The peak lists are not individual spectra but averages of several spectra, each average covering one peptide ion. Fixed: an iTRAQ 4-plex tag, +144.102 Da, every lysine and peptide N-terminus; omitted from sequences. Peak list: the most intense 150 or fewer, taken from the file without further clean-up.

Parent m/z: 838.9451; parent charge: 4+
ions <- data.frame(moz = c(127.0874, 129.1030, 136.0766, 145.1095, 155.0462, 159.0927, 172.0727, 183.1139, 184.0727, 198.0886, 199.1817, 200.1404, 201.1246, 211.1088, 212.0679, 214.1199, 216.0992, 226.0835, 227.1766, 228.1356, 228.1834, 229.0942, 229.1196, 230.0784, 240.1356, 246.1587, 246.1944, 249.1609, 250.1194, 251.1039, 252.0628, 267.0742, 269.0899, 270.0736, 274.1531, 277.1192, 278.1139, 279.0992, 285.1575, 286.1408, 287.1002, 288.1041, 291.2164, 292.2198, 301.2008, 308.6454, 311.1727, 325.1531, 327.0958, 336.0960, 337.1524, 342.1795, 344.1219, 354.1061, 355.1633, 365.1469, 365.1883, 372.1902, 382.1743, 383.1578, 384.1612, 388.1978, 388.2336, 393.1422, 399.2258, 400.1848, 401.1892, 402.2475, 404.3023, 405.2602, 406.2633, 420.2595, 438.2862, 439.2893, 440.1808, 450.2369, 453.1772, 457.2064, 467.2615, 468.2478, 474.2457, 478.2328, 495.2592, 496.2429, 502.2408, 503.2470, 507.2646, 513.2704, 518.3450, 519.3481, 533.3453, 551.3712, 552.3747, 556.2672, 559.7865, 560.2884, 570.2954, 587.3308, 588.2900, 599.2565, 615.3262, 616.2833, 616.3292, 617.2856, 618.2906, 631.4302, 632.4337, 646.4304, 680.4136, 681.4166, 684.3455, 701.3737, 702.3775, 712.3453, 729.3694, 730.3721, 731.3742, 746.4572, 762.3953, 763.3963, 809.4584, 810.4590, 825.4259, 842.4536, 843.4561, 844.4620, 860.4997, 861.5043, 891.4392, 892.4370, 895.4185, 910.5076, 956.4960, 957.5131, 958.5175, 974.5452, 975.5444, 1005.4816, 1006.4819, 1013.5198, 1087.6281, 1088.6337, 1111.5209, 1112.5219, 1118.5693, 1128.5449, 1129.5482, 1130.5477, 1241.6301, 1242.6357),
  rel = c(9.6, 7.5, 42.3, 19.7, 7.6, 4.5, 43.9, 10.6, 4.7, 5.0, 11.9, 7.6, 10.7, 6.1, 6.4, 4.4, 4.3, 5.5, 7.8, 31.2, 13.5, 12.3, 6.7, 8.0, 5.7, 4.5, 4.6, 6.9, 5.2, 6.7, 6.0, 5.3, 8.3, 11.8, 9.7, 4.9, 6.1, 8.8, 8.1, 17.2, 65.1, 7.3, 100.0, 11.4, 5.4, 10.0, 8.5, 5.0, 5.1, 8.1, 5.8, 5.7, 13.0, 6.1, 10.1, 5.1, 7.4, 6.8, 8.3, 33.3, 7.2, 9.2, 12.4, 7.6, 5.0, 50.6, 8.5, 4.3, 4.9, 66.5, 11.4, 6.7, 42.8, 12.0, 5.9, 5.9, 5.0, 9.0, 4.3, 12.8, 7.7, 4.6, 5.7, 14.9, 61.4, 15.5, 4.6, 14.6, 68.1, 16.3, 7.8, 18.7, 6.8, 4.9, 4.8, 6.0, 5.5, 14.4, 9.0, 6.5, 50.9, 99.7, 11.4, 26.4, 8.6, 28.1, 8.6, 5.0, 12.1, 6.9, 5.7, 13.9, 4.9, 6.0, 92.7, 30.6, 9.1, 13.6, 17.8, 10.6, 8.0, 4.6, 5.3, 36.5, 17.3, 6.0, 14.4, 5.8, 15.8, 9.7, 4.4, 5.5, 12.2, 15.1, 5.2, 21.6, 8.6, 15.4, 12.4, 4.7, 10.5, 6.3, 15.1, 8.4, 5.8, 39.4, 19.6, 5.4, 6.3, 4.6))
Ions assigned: 291.2164: y1 +K; 405.2602: y2 +N; 518.3450: y3 +L; 631.4302: y4 +I; 746.4572: y5 +D; 860.4997: y6 +N; 974.5452: y7 +N; 1087.6281: y8 +L; 274.1531: b1 +E; 388.1978: b2 +N; 502.2408: b3 +N; 616.2833: b4 +N; 729.3694: b5 +I; 842.4536: b6 +L; 956.4960: b7 +N; 1013.5198: b8 +G; 1128.5449: b9 +D; 1241.6301: b10 +I; 388.2336: y2-17; 957.5131: y7-17; 599.2565: b4-17; 712.3453: b5-17; 825.4259: b6-17; 1111.5209: b9-17; 246.1587: a1; 474.2457: a3; 588.2900: a4; 701.3737: a5; 172.0727: int. NG; 199.1817: int. IL-28; 200.1404: int. NI-28; 201.1246: int. DI-28; 227.1766: int. IL; 228.1356: int. NI; 229.0942: int. NN; 229.1196: int. DI; 230.0784: int. ND; 285.1575: int. LNG; 286.1408: int. GDI; 287.1002: int. NGD; 342.1795: int. NNI; 344.1219: int. NND; 399.2258: int. GDIL; 400.1848: int. LNGD; 457.2064: int. LNND; 145.1095: intact tag; 288.1041: int. NGD+i; 292.2198: y1+i; 401.1892: int. LNGD+i; 406.2633: y2+i; 503.2470: b3+i; 519.3481: y3+i; 617.2856: b4+i; 618.2906: b4+2i; 632.4337: y4+i; 702.3775: a5+i; 730.3721: b5+i; 731.3742: b5+2i; 843.4561: b6+i; 844.4620: b6+2i; 861.5043: y6+i; 958.5175: y7-17+i; 975.5444: y7+i; 1088.6337: y8+i; 1112.5219: b9-17+i; 1129.5482: b9+i; 1130.5477: b9+2i; 1242.6357: b10+i
What it could be:
#1 ENNNILNGDILNGDIINGDILNNDILNK, probability 0.99
Modified residues: only the fixed ones
Chemical formula: C137[13C]6H238N40[15N]2O50
Share of listed intensity explained: 64%

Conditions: Origin (species): Plasmodium falciparum. Fragmented using HCD.